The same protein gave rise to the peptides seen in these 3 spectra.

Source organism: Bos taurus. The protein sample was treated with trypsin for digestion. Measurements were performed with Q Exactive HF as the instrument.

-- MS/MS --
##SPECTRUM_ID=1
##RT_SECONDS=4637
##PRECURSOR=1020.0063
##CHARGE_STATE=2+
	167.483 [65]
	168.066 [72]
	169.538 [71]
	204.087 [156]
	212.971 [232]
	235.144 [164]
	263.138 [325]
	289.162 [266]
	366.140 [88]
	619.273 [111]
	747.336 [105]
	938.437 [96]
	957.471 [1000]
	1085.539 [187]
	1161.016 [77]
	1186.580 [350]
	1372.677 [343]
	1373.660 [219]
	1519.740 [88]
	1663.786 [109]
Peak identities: y2 +NR = 289.162, y5 +NTD = 619.273, y6 +Q = 747.336, y8 +PL = 957.471, y9 +Q = 1085.539, y10 +T = 1186.580, y11 +W = 1372.677, y12 +F = 1519.740, y14 +GS = 1663.786, b2 +VY = 263.138, a2 = 235.144
Peptide call: VYIGSFWTQPLQNTDNR 99%

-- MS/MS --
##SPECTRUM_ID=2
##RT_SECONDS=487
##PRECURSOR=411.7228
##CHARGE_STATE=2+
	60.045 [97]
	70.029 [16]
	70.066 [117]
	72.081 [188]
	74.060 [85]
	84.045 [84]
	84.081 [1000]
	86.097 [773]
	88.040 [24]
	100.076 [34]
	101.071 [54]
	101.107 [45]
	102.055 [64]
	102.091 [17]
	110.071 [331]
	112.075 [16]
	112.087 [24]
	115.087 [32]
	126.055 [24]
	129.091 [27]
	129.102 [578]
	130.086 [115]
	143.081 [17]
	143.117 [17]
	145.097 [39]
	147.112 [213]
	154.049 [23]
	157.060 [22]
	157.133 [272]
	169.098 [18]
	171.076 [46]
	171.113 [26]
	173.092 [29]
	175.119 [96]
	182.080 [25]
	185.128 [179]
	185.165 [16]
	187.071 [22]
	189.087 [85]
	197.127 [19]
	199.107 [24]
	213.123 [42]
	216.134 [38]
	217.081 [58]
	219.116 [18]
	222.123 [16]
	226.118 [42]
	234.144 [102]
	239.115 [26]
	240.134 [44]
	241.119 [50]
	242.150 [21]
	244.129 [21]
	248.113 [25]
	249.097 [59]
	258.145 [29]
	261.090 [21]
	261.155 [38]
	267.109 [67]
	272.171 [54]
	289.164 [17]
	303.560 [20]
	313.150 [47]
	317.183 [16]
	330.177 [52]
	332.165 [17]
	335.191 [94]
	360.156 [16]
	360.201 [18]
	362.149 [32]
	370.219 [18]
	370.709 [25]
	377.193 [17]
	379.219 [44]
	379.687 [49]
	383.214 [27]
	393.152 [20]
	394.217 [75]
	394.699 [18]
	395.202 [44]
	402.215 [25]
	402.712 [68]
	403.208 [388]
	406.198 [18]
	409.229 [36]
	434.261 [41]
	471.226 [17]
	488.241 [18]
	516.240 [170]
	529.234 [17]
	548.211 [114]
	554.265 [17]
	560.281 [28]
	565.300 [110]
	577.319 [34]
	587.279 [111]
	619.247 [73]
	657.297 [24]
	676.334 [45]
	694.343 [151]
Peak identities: y1 +K = 147.112, y2 +S = 234.144, y3 +T = 335.191, y4 +V = 434.261, y5 +M = 565.300, y6 +E = 694.343, b2 +KE = 258.145, b6 = 676.334, y1-H2O = 129.102, y1-NH3 = 130.086, y2-H2O = 216.134, y3-H2O = 317.183, b2-H2O = 240.134, b2-NH3 = 241.119, b4-NH3 = 471.226, a1 = 101.107, prec-NH3²⁺ = 403.208, internal MVT = 332.165, internal EMV = 360.156, S immonium = 60.045, V immonium = 72.081, T immonium = 74.060, E-H2O immonium = 84.045, K-NH3 immonium = 84.081, E immonium = 102.055
Peptide call: KEMVTSK 99%
Probable second peptide in the scan: NREEQPAHPR (3+, m/z 411.87): y1 = 175.119, y2 = 272.171, y3 = 409.229, b4 = 529.234, y5 = 577.319, b5 = 657.297

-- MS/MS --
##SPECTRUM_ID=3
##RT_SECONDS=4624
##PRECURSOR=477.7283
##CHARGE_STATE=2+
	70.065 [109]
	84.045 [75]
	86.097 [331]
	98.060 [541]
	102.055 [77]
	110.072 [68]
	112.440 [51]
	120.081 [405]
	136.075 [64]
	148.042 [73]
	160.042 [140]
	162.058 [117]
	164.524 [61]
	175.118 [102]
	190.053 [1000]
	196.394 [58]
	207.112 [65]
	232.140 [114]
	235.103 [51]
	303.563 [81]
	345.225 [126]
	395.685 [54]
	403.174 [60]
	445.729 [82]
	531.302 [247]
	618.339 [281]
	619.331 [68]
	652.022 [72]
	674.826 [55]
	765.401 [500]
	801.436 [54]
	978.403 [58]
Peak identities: y1 +R = 175.118, y2 +G = 232.140, y3 +L = 345.225, y4 +W = 531.302, y5 +S = 618.339, y6 +F = 765.401, b1 +[Acetyl]-M[Oxidation] = 190.053, a1 = 162.058, prec-CH4SO²⁺ = 445.729, L/I immonium = 86.097, F immonium = 120.081
Peptide call: [Acetyl]-M[Oxidation]FSWLGR 99%

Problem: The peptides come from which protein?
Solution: EH domain containing 4 (EHD4, E1BJV0).

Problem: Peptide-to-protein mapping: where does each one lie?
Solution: MFSWLGR (1-7), VYIGSFWTQPLQNTDNR (254-270), KEMVTSK (471-477).

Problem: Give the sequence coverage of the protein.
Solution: A total of 31 of 540 residues (6%).